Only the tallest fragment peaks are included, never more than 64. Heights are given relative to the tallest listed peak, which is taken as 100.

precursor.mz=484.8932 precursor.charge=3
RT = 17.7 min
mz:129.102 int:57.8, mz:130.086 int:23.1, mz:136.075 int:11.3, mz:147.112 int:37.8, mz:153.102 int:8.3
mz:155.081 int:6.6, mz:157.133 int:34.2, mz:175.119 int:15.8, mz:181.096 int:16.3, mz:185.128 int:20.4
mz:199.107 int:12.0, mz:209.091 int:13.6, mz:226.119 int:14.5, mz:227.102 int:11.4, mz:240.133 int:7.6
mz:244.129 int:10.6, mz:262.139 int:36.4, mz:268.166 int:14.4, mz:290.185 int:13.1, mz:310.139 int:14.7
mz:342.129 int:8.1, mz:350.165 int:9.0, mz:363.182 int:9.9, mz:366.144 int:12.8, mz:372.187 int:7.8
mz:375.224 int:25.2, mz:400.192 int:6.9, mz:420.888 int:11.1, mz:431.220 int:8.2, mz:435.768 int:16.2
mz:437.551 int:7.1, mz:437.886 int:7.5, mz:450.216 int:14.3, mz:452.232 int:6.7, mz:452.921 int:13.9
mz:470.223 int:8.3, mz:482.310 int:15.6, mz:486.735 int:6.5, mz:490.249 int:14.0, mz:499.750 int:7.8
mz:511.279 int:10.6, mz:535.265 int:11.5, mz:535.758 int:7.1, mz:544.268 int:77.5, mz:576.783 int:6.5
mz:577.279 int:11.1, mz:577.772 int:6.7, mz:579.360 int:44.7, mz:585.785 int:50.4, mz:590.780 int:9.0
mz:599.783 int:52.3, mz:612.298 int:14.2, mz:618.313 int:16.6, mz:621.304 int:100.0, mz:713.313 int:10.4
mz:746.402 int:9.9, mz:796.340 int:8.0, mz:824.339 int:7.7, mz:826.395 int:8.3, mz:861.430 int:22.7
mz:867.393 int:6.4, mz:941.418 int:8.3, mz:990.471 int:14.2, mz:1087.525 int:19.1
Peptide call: LAT(ph)PEDKQDIDK - almost certain
PTMs: phosphorylation on T3 | Chemical formula: C58H98N15O26P | Precursor error: +2.2 ppm | Intensity explained: 64% | Backbone bonds with an ion: 10 of 11 | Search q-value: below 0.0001 | Organism: Mus musculus
Labelled peaks:
ion	m/z
y1-H2O+	129.102
y1-NH3+	130.086
y1+	147.112
a2+	157.133
b2+	185.128
PE-CO internal	199.107
PE-H2O internal	209.091
PE internal	227.102
y2-H2O+	244.129
y2+	262.139
b3-H3PO4+	268.166
PED internal	342.129
y9+++	363.182
b3+	366.144
DKQ internal	372.187
y3+	375.224
y7++	431.220
precursor-H3PO4+++	452.232
PEDK internal	470.223
y8-H2O++	486.735
y4+	490.249
y9-H2O++	535.265
y9-NH3++	535.758
y9++	544.268
y10-H3PO4++	585.785
y5+	618.313
y11-H3PO4++	621.304
PEDKQD internal	713.313
y6+	746.402
y7+	861.430
y8+	990.471
y9+	1087.525

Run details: The sample is from Mus musculus. The sample: strain: C57; material: sensorimotor cortex homogenate; treatment: monomeric alpha-synuclein (control); time: 3 months post-injection; extract: phosphopeptide enrichment (PolyMAC). Digestion protease: trypsin. Mass spectrometer: Orbitrap Fusion Lumos. Fragmentation method: HCD.